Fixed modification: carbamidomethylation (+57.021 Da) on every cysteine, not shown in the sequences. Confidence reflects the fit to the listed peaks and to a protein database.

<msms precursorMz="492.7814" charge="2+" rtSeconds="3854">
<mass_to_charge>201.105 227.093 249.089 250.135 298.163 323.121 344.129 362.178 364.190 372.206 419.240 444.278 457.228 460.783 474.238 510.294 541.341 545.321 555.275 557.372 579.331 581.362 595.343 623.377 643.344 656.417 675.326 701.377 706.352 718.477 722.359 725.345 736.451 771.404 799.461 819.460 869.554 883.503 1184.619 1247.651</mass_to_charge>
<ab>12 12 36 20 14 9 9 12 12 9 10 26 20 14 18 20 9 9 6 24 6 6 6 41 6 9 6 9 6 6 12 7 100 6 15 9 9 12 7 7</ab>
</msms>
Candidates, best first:
* TM[+15.9949]ILSYIK | very high, 99%
Modifications: oxidation on M2; Chemical formula: C45H77N9O13S; Calculated monoisotopic mass: 983.5362 Da; Intensity explained: 41%; Bond coverage: 5 of 7; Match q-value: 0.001; Precursor neutral mass: 983.548 Da; Order not fixed by the main ion series: S5-Y6, I7-K8
Interpreted peaks: 249.089: b2 | 362.178: b3 | 364.190: internal-LSY | 510.294: y4 | 623.377: y5 | 725.345: b6 | 736.451: y6 | 883.503: y7

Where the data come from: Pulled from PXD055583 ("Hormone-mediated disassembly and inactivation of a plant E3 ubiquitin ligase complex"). Sample origin: Arabidopsis thaliana. The enzyme used for digestion was trypsin. The mass spectrometer was TripleTOF 5600.